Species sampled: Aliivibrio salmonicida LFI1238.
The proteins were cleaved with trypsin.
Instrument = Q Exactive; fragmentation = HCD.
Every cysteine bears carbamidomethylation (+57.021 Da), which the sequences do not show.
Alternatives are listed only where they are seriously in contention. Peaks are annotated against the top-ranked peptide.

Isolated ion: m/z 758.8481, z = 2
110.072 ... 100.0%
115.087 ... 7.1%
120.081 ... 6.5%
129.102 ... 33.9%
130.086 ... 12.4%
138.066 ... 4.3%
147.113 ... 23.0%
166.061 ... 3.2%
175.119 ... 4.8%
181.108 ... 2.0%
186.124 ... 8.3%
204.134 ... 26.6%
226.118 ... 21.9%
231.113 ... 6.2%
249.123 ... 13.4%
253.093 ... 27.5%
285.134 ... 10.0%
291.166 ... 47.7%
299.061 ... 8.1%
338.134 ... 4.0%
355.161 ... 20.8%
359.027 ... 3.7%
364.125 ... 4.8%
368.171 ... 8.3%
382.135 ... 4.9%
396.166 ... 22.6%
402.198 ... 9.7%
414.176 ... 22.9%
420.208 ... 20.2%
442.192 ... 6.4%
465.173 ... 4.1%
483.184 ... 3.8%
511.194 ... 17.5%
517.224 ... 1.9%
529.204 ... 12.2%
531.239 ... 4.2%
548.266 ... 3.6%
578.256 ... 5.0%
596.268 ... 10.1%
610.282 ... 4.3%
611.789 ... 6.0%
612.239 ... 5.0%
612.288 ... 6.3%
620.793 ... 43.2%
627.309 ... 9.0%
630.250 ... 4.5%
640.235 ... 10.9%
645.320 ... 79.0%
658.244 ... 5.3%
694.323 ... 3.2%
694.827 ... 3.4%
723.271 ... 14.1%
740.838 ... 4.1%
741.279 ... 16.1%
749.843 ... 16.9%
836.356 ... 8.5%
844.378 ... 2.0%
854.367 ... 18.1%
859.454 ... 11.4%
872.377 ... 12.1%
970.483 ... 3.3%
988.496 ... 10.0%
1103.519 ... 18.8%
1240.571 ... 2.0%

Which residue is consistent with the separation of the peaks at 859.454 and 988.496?
The interval measures 129.042 and matches glutamate (E), residue mass 129.043.

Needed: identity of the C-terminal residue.
Lysine, symbol K.

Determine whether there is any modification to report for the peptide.
Nope.

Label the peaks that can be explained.
147.11 -> y(1)+ +K, 204.13 -> y(2)+ +G, 291.17 -> y(3)+ +S, 420.21 -> y(4)+ +E, 548.27 -> y(5)+ +Q, 645.32 -> y(6)+ +P, 859.45 -> y(8)+ +TL, 988.50 -> y(9)+ +E, 1103.52 -> y(10)+ +D, 1240.57 -> y(11)+ +H, 620.79 -> y(11)++, 694.32 -> y(12)++ +F, 414.18 -> b(3)+ +EFH, 529.20 -> b(4)+ +D, 658.24 -> b(5)+ +E, 872.38 -> b(7)+ +TL, 129.10 -> y(1)-H2O+, 130.09 -> y(1)-NH3+, 186.12 -> y(2)-H2O+, 402.20 -> y(4)-H2O+, 531.24 -> y(5)-NH3+, 627.31 -> y(6)-H2O+, 970.48 -> y(9)-H2O+, 611.79 -> y(11)-H2O++, 396.17 -> b(3)-H2O+, 511.19 -> b(4)-H2O+, 640.24 -> b(5)-H2O+, 741.28 -> b(6)-H2O+, 854.37 -> b(7)-H2O+, 249.12 -> a(2)+, 630.25 -> a(5)+, 844.38 -> a(7)+, 749.84 -> prec-H2O++, 226.12 -> int(PQ), 253.09 -> int(HD), 285.13 -> int(FH), 355.16 -> int(PQE), 364.13 -> int(HDE-H2O), 382.14 -> int(HDE), 442.19 -> int(PQES), 483.18 -> int(HDET), 110.07 -> Imm-H, 120.08 -> Imm-F, 612.29 -> y(11)-H2O++ 13C, 694.83 -> y(12)++ 13C

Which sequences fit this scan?
EFHDETLPQESGK (99%)

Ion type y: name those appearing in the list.
y1, y2, y3, y4, y5, y6, y8, y9, y10, y11 and y12.

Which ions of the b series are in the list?
b3, b4, b5 and b7.

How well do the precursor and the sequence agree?
m/z calculated: 758.8494. Resulting error: -1.7 ppm.